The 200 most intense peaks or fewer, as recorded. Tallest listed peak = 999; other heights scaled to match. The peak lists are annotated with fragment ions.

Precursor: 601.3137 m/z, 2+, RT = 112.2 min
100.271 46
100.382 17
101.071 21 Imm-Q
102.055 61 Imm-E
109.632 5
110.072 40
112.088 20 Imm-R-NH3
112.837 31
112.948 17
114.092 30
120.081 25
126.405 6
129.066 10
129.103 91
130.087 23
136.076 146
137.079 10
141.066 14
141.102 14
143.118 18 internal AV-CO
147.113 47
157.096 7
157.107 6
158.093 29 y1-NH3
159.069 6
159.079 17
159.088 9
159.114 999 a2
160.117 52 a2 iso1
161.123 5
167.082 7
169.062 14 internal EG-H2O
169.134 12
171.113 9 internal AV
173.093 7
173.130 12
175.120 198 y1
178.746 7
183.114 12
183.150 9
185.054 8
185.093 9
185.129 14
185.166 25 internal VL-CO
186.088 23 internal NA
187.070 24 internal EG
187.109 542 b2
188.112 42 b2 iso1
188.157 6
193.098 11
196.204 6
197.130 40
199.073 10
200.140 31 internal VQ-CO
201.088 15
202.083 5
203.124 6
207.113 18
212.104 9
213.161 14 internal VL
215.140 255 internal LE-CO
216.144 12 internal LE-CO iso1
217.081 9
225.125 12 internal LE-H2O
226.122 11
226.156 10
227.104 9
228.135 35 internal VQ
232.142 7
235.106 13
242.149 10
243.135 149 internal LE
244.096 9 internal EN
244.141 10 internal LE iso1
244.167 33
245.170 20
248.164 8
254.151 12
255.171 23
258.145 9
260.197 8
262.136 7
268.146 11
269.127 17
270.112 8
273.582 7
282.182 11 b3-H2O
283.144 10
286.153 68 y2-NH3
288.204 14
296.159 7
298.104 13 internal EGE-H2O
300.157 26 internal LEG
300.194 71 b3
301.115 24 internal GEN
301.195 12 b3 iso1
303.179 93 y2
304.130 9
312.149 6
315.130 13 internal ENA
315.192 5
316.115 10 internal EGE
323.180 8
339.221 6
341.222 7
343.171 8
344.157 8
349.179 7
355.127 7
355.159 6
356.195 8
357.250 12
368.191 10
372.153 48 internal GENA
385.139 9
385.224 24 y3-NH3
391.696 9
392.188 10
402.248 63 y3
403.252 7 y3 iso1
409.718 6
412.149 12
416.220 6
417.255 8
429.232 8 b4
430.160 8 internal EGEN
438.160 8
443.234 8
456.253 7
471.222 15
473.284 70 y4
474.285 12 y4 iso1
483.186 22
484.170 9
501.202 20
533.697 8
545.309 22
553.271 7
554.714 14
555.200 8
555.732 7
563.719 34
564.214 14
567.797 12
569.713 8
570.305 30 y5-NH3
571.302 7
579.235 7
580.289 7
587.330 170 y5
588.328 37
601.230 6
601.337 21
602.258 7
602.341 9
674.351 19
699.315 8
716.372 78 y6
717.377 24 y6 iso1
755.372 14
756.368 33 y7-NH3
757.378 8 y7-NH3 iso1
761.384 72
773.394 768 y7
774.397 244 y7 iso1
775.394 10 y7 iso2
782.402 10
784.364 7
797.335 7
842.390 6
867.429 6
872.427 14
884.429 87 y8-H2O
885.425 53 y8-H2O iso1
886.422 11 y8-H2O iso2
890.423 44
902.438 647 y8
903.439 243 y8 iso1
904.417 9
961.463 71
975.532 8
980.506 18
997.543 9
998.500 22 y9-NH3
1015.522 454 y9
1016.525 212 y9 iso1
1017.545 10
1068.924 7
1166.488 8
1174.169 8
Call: SVLEGENAVQR
Chance of being right: 0.99
Mods: none
Cleavages seen: 9 of 10
Specificity: one end was not made by the enzyme
Order not shown by the fragments: S1-V2

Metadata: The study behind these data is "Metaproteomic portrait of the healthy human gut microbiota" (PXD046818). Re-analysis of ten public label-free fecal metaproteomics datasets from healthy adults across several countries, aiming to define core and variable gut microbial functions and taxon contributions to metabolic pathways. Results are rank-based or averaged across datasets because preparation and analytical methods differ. Cleavage enzyme: trypsin. Fragment spectra were generated by HCD and measured on orbitrap.